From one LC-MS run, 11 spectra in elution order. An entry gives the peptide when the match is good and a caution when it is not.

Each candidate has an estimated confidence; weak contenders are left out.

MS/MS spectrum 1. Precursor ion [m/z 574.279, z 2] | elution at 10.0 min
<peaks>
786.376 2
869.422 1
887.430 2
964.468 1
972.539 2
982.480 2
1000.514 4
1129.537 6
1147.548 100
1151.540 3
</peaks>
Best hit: QRDKEETLE
Reliability: 90%
Fragment matches: {"786.376": "b6", "869.422": "b7-H2O", "887.430": "b7", "982.480": "b8-H2O", "1000.514": "b8"}

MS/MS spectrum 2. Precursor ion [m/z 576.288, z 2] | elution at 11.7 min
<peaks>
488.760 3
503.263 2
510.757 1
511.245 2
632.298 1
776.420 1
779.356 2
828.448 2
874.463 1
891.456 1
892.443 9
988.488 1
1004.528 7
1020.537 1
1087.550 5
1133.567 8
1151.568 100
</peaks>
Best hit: MKLKM(+15.99)QDLE
Reliability: 90%
Fragment matches: {"776.420": "b6", "779.356": "y6", "828.448": "y7-CH4SO", "891.456": "b7", "892.443": "y7", "1004.528": "b8", "1020.537": "y8"}

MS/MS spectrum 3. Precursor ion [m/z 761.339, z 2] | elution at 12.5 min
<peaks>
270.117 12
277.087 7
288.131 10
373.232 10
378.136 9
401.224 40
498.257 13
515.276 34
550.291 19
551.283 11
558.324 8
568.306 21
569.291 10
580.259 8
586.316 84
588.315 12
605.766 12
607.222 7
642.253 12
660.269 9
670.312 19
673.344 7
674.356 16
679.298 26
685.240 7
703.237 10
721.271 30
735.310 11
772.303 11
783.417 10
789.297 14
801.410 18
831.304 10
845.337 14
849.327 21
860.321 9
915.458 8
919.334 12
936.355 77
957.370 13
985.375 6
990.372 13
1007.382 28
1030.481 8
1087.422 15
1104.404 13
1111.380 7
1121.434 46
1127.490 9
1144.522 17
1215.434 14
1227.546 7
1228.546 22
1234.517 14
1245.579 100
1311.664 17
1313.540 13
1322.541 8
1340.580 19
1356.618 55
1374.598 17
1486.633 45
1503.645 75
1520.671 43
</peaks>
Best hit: STVINASQNDNTEE
Reliability: 99%
Fragment matches: {"498.257": "b5-NH3", "515.276": "b5", "558.324": "a6", "568.306": "b6-H2O", "569.291": "b6-NH3", "586.316": "b6", "607.222": "y5", "673.344": "b7", "721.271": "y6", "801.410": "b8", "831.304": "y7-H2O", "849.327": "y7", "915.458": "b9", "919.334": "y8-NH3", "936.355": "y8", "990.372": "y9-NH3", "1007.382": "y9", "1030.481": "b10", "1104.404": "y10-NH3", "1121.434": "y10", "1127.490": "b11-NH3", "1144.522": "b11", "1227.546": "b12-H2O", "1228.546": "b12-NH3", "1234.517": "y11", "1245.579": "b12", "1356.618": "b13-H2O", "1374.598": "b13"}

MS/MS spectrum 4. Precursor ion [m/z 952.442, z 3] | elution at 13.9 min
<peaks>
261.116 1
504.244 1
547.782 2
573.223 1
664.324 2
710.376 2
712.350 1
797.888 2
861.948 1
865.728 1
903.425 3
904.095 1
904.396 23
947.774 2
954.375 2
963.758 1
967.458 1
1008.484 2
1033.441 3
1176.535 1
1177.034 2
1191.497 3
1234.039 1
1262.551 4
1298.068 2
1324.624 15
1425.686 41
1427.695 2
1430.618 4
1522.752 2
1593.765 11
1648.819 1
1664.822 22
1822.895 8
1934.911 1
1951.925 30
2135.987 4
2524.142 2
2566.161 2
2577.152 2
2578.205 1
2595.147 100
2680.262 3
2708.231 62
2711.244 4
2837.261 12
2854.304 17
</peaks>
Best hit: (-17.03)-QNVKEKPAESTETPAAGTEPSTDDGAIE
Reliability: 99%
Fragment matches: {"547.782": "b10++", "710.376": "b6", "903.425": "b18-NH3++", "904.396": "y9", "967.458": "b19-H2O++", "1033.441": "y10", "1176.535": "b23++", "1177.034": "b23++ isotope", "1191.497": "y12", "1234.039": "b24++", "1262.551": "y13", "1298.068": "b26++", "1324.624": "b12", "1425.686": "b13", "1430.618": "y15", "1522.752": "b14", "1593.765": "b15", "1664.822": "b16", "1822.895": "b18", "1934.911": "b19-NH3", "1951.925": "b19", "2135.987": "b21", "2524.142": "b25", "2577.152": "b26-H2O", "2595.147": "b26", "2680.262": "a27", "2708.231": "b27"}

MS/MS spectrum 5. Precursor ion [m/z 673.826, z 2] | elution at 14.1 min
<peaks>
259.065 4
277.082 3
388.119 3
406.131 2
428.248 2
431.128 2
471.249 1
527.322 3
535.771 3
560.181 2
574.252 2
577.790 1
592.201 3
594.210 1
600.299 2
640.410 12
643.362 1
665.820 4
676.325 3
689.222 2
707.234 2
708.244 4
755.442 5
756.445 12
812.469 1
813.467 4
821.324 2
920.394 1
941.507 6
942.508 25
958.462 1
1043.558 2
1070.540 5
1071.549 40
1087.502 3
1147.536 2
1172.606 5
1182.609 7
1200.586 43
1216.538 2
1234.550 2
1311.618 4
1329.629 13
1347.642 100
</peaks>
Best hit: LSARVLDGEEEE
Reliability: 90%
Fragment matches: {"471.249": "b9++", "527.322": "b5", "535.771": "b10++", "592.201": "y5", "600.299": "b11++", "640.410": "b6", "689.222": "y6-H2O", "707.234": "y6", "755.442": "b7", "812.469": "b8", "941.507": "b9", "1070.540": "b10", "1216.538": "y11-NH3"}

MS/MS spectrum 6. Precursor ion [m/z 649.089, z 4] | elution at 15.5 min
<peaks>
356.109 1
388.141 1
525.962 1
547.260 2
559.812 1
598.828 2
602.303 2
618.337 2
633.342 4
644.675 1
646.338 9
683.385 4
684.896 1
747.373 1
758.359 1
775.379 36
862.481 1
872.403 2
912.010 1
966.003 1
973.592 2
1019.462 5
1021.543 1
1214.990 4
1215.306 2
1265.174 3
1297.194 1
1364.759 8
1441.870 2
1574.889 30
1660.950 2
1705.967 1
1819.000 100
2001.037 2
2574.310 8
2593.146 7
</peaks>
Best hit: RMTTGVEPM(+15.99)PLGIGLSHVVPKKDD
Reliability: 90%
Fragment matches: {"547.260": "b5", "602.303": "y5", "618.337": "a6", "646.338": "b6", "683.385": "y6-H2O", "758.359": "b7-NH3", "775.379": "b7", "966.003": "y18-NH3++", "1019.462": "b9", "1364.759": "y13", "1574.889": "y15", "1819.000": "y17"}

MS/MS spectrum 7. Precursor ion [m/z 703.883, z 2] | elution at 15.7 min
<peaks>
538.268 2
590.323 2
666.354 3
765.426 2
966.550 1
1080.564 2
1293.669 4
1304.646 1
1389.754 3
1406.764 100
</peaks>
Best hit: INVDSLVKYRAE
Reliability: 90%
Fragment matches: {"538.268": "y4", "590.323": "y10++", "666.354": "y5", "765.426": "y6", "1080.564": "y9", "1293.669": "y11", "1406.764": "prec"}

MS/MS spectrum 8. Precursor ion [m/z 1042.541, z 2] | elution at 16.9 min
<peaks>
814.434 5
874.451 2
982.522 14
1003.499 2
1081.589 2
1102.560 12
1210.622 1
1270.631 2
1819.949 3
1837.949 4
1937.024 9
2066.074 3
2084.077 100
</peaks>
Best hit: IETDKTSVEVPAPQAGTIVE
Reliability: 90%
Fragment matches: {"814.434": "y8", "874.451": "b8", "982.522": "y10", "1003.499": "b9", "1081.589": "y11", "1102.560": "b10", "1210.622": "y12", "1819.949": "b18-H2O", "1837.949": "b18", "1937.024": "b19", "2084.077": "prec"}

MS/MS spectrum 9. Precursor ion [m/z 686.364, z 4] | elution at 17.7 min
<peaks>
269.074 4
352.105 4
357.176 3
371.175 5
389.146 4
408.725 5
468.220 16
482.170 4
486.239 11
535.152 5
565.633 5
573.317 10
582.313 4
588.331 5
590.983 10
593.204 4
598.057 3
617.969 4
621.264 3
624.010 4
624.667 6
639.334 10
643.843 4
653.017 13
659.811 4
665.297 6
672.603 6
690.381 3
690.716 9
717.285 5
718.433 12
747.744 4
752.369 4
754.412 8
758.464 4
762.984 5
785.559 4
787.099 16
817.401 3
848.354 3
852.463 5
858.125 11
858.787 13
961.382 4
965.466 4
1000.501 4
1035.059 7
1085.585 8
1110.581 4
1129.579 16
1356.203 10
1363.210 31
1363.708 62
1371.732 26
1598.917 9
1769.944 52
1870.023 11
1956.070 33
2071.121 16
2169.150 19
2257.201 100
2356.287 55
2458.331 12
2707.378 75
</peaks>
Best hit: GNNTVSTLSVGDYFAAKMAALKAKRE
Reliability: 60%
Close rivals: something unlisted (40%)
Fragment matches: {"468.220": "b5-H2O", "486.239": "b5", "690.381": "y19+++", "1035.059": "y19++", "1085.585": "y20++", "1769.944": "y16", "1956.070": "y18", "2257.201": "y21", "2356.287": "y22"}

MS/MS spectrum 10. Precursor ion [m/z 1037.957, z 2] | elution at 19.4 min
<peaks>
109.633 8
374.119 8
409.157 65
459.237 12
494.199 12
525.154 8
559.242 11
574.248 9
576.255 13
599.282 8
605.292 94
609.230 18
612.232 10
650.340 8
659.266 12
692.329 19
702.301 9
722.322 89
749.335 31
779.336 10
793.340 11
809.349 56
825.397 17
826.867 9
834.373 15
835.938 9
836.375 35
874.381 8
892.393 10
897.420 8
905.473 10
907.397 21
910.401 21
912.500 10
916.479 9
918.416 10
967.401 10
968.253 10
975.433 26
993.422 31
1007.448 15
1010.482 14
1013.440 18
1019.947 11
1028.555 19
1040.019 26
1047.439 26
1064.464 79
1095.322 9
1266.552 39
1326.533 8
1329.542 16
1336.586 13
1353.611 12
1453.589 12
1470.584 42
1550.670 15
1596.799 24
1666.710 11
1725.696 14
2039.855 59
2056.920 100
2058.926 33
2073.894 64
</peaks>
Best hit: AMQYDLSTTGGNSGSPVFNE
Reliability: 99%
Fragment matches: {"494.199": "b4", "605.292": "y5", "609.230": "b5", "692.329": "y6", "722.322": "b6", "749.335": "y7", "809.349": "b7", "836.375": "y8", "892.393": "b8-H2O", "910.401": "b8", "993.422": "b9-H2O", "1007.448": "y10", "1047.439": "y11-NH3", "1064.464": "y11", "1266.552": "y13", "1336.586": "y14-NH3", "1353.611": "y14", "1453.589": "b15-NH3", "1550.670": "b16-NH3", "1666.710": "b17"}

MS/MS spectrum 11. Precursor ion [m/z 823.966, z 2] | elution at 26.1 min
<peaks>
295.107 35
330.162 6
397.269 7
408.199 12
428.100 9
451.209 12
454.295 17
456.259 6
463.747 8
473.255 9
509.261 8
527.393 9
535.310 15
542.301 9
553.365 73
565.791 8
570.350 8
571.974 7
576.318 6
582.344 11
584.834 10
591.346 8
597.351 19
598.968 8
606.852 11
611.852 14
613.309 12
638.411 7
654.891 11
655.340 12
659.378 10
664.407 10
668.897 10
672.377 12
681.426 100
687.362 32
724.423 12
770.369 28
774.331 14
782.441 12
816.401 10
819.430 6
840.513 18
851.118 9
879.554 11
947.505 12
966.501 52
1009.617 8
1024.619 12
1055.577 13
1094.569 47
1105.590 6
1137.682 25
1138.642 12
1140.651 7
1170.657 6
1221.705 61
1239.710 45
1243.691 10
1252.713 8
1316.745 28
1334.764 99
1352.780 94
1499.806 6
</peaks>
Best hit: IAVLGVQPVFNTLFE
Reliability: 99%
Fragment matches: {"454.295": "b5", "509.261": "y4", "553.365": "b6", "664.407": "b7-NH3", "681.426": "b7", "770.369": "y6", "966.501": "y8", "1024.619": "b10", "1094.569": "y9", "1138.642": "b11", "1221.705": "b12-H2O", "1239.710": "b12", "1334.764": "b13-H2O", "1352.780": "b13"}

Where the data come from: The sample derives from Caenorhabditis elegans. The protease used was Glu-C.